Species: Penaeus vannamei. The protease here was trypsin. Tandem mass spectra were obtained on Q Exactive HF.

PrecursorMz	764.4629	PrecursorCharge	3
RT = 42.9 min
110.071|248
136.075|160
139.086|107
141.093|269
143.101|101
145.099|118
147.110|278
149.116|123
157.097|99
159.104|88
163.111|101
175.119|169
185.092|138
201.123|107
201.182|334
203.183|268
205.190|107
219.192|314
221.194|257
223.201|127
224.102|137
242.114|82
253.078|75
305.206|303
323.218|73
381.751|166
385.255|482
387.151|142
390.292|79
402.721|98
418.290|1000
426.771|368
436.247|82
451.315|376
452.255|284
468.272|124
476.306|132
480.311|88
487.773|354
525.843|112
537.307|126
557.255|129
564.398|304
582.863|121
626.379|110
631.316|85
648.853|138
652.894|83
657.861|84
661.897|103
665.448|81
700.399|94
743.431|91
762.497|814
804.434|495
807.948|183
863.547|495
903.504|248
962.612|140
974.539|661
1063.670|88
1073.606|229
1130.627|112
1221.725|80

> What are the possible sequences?
(itraq8)-K(itraq8)DVVNSAYEIIK(itraq8)
Certainty: almost certain

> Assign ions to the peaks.
451.315 [y1 +K(itraq8)], 564.398 [y2 +I], 426.771 [b2^2+ +(itraq8)-K(itraq8)D], 476.306 [b3^2+ +V], 525.843 [b4^2+ +V], 582.863 [b5^2+ +N], 626.379 [b6^2+ +S], 661.897 [b7^2+ +A], 743.431 [b8^2+ +Y], 807.948 [b9^2+ +E], 652.894 [b7-H2O^2+], 136.075 [immonium Y]

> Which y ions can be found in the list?
y1 and y2.

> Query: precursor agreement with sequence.
By calculation the m/z is 764.4628, which means an error of +0.2 ppm.